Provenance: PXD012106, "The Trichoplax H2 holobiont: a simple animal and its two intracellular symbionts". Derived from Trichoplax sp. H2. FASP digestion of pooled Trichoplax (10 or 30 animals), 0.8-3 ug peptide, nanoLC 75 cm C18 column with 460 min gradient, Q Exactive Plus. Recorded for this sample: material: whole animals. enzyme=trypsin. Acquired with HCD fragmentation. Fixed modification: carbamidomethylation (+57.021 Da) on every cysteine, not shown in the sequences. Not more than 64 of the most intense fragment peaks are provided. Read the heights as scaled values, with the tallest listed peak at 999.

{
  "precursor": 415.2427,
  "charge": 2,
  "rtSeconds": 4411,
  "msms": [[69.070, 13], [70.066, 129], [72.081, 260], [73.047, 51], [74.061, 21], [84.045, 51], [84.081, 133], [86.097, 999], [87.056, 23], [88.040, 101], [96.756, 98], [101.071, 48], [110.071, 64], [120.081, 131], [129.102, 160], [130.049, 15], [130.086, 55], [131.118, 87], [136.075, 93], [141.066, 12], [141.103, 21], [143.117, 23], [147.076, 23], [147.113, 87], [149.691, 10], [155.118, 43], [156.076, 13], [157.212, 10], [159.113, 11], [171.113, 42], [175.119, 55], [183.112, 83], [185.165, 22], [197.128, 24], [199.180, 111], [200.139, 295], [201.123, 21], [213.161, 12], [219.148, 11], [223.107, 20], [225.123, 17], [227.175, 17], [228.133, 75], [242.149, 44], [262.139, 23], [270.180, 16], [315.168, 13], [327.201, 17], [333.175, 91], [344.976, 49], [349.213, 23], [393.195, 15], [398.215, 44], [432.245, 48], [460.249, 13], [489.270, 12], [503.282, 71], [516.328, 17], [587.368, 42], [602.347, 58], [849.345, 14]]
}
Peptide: NLVAVADK (confidence 0.99)
Modifications: none
Chemical formula: C36H64N10O12
Precursor error: +0.4 ppm
Bond coverage: 6 of 7
Protein: Glucosidase 2 subunit beta (TRIADDRAFT_64136, B3S3S3)
Position in protein: 356-363
Residues the ladder does not order: N1-L2
Peak identities: 86.10 immonium L/I, 200.14 a2, 72.08 immonium V, 129.10 y1-H2O, 84.08 immonium K-NH3, 88.04 immonium D, 333.18 y3, 147.11 y1, 228.13 b2, 503.28 y5, 602.35 y6, 130.09 y1-NH3, 432.25 y4, 242.15 AVA internal, 171.11 VA internal, 262.14 y2, 349.21 y7-H2O 2+, 87.06 a1, 143.12 VA-CO internal, 327.20 b3, 270.18 VAV internal, 315.17 y3-H2O